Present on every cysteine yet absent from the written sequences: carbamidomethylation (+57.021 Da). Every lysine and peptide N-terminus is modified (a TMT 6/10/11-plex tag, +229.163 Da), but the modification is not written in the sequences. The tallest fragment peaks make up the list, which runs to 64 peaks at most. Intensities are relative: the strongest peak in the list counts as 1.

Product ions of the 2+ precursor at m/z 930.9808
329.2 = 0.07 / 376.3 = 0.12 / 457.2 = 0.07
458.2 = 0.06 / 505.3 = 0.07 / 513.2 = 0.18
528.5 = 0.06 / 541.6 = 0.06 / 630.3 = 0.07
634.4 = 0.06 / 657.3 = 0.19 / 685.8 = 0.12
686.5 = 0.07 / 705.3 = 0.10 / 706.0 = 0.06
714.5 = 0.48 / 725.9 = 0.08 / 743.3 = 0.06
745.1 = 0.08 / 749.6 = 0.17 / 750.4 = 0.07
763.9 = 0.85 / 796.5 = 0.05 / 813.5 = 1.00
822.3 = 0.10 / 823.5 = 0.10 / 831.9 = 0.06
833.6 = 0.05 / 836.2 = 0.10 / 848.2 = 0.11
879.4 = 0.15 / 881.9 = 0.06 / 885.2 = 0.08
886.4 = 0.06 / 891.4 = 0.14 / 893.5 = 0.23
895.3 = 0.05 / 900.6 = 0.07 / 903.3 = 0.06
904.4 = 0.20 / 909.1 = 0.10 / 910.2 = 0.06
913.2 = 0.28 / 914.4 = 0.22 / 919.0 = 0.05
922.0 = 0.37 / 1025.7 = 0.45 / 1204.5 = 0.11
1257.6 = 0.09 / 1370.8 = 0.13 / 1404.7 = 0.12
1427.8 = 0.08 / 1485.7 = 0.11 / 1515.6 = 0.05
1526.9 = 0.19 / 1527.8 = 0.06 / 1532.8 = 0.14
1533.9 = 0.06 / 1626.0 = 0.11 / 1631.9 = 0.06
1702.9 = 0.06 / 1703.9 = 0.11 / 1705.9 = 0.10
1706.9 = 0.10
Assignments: 836.2 y8, 1204.5 y11, 1404.7 y13, 1532.8 y14, 329.2 b1, 457.2 b2, 528.5 b3, 657.3 b4, 813.5 b5, 1025.7 b7, 513.2 b7++, 1257.6 b9, 1370.8 b10, 1427.8 b11, 714.5 b11++, 1526.9 b12, 763.9 b12++, 1626.0 b13, 1515.6 y14-NH3, 796.5 b5-NH3, 893.5 b6-NH3, 922.0 precursor-H2O++, 1527.8 b12 M+1, 1533.9 y14 M+1
Peptide candidates: {"VQAERPDTMLGVVCG": "very high, 99%"}
PTMs: only the fixed ones; Molecular formula: C75[13C]4H134N21[15N]O25S2; Theoretical neutral mass: 1859.9436 Da; Share of listed intensity explained: 58%; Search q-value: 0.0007; Taxon: Homo sapiens; Neutral mass: 1859.947 Da; Peptide ends: one end was not made by the enzyme

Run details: The biological source of the sample is Homo sapiens. The protease used was trypsin. Fragmentation by CID. Expect fragment mass errors of up to 0.5 m/z.